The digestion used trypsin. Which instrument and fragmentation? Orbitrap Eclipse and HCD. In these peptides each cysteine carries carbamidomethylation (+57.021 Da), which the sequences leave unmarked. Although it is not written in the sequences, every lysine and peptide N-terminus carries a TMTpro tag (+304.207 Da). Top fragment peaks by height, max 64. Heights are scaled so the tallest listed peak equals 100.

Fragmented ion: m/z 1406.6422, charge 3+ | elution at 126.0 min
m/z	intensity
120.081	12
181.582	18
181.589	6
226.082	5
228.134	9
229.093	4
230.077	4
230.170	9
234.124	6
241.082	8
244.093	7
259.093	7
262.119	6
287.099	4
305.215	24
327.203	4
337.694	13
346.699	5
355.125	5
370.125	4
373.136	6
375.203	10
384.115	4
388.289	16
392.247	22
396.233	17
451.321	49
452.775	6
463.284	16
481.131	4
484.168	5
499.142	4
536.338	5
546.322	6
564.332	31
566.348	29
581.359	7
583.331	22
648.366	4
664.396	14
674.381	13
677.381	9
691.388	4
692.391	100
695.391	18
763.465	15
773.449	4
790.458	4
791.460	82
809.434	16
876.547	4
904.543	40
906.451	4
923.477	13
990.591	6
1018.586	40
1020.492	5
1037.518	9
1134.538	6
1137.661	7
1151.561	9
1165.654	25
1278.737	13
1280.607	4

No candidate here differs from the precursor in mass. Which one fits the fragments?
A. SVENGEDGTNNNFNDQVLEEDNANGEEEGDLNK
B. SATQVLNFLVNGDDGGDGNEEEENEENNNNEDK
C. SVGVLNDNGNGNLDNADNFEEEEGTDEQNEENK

Candidate B. Compare the matched b and y ions: 2 for A, 17 for B and 2 for C.

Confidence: 99%
Peak labels: y1 (451.321), y2 (566.348), y3 (695.391), y4 (809.434), y5 (923.477), y6 (1037.518), y7 (1151.561), y8 (1280.607), b1 (392.247), b2 (463.284), b3 (564.332), b4 (692.391), b5 (791.460), b6 (904.543), b7 (1018.586), b8 (1165.654), b9 (1278.737), y3-18 (677.381), y5-17 (906.451), y6-17 (1020.492), y7-17 (1134.538), b3-18 (546.322), b4-18 (674.381), b5-18 (773.449), a3 (536.338), a4 (664.396), a5 (763.465), a6 (876.547), a7 (990.591), a8 (1137.661), internal-NE-18 (226.082), internal-QV (228.134), internal-NN (229.093), internal-DGG (230.077), internal-NF-28 (234.124), internal-EE-18 (241.082), internal-NE (244.093), internal-EE (259.093), internal-NF (262.119), internal-NGD (287.099), internal-VLN (327.203), internal-NEE-18 (355.125), internal-NEE (373.136), internal-LNF (375.203), imm(F) (120.081), intact tag (305.215)